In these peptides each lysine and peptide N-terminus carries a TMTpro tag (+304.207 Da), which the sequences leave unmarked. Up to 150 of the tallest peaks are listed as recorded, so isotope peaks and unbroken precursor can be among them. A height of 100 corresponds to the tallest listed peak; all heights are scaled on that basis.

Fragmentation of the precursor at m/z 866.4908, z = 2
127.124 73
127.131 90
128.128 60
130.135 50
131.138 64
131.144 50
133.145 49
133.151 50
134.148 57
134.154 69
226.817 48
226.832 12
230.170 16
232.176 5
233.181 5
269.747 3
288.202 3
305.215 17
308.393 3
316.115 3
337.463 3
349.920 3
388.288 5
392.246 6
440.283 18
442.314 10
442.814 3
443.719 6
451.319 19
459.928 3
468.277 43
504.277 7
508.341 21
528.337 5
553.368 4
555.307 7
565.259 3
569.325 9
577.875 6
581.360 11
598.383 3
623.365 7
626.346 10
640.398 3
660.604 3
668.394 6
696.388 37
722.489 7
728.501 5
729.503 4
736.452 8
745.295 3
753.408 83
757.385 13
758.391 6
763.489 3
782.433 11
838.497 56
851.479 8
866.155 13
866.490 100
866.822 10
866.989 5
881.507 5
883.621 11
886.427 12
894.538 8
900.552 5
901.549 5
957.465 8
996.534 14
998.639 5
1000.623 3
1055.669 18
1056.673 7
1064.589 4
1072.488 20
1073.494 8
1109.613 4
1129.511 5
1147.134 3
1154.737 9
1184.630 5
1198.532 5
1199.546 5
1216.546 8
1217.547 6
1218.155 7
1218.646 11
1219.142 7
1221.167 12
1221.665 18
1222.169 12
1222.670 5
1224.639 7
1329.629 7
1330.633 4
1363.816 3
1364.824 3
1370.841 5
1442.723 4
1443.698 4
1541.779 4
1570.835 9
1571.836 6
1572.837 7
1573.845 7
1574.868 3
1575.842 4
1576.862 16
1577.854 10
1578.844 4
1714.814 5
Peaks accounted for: y(1) = 451.319, y(2) = 508.341, y(3) = 623.365, y(4) = 736.452, y(5) = 851.479, y(7) = 1064.589, b(1) = 392.246, b(2) = 555.307, b(3) = 668.394, b(4) = 782.433, b(5) = 881.507, b(6) = 996.534, b(7) = 1109.613, b(8) = 1224.639, a(3) = 640.398, precursor^2 = 866.490, tag ion = 305.215, tag reporter = 127.124, tag reporter = 127.131, tag reporter = 128.128, tag reporter = 130.135, tag reporter = 131.138, tag reporter = 131.144, tag reporter = 133.145, tag reporter = 133.151, tag reporter = 134.148, tag reporter = 134.154, precursor^2 13C = 866.989
Likeliest peptide: SYLNVDIDGK
Assignment confidence: 99%
Calculated monoisotopic mass: 1730.9700 Da; Error: -1.7 ppm; Matched intensity: 51%; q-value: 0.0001; Source protein: Uncharacterized protein (Bd2436, Q6MKF8); Species: Bdellovibrio bacteriovorus; Order taken from the database: none

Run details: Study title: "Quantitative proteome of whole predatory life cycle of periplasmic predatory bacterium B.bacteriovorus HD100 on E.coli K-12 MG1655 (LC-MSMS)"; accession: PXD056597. The sample comes from Bdellovibrio bacteriovorus HD100. The proteins had been digested by trypsin. The mass spectrometer used for acquisition was Orbitrap Fusion Lumos.